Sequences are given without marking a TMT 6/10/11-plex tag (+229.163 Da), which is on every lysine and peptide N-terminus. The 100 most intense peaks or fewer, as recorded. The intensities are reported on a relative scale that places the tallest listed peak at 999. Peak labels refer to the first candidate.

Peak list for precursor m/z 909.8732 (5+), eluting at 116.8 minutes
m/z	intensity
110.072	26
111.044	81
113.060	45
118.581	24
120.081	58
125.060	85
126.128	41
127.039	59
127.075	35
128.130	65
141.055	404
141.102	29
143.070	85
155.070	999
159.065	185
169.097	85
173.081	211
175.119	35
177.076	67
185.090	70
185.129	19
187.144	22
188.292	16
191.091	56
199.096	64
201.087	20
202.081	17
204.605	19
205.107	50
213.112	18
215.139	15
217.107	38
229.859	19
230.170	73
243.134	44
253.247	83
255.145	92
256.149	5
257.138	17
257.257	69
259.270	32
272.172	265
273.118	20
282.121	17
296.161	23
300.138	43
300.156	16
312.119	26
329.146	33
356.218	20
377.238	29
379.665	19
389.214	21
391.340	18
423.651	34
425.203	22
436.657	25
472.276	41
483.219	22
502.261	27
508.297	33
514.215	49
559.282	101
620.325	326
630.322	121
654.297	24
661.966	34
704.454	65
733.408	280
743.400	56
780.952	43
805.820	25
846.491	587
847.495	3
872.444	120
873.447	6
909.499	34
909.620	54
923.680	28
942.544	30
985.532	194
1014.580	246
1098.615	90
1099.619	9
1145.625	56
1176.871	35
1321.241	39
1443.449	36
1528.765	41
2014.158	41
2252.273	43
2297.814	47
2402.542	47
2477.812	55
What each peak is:
m/z 175.12: y1
m/z 272.17: y2
m/z 502.26: y4
m/z 559.28: y5
m/z 630.32: y6
m/z 743.40: y7
m/z 872.44: y8
m/z 985.53: y9
m/z 1098.62: y10
m/z 377.24: b1
m/z 620.33: b3
m/z 733.41: b4
m/z 846.49: b5
m/z 1014.58: b7
m/z 1145.63: b8
m/z 255.15: y2-NH3
m/z 273.12: int SGQ
m/z 300.14: int PAM
m/z 329.15: int QEA
m/z 356.22: int LEL
m/z 120.08: imm. F
m/z 230.17: intact tag
m/z 126.13: reporter
m/z 128.13: reporter
m/z 256.15: y2-NH3 iso1
m/z 847.50: b5 iso1
m/z 873.45: y8 iso1
m/z 1099.62: y10 iso1
Sequence: FQDLLPAMMTTLTEALNSGQEATAQEALELLIELAGTEPR
ID confidence: probable
Modifications: only the fixed ones | Chemical formula: C195[13C]4H327N48[15N]O67S2 | Cleavages seen: 15 of 39 | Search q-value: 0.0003 | Protein's organism: Pisum sativum | Observed mass: 4544.330 Da | Order not fixed by the main ion series: Q2-D3, P6-A7, M9-L30, T37-E38

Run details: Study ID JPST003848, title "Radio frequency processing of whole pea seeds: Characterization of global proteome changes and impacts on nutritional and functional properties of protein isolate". The analysed material came from Lathyrus oleraceus subsp. oleraceus. Experimental condition: material: seed protein isolate. Proteolysis was carried out with trypsin. For these measurements the instrument was Q Exactive.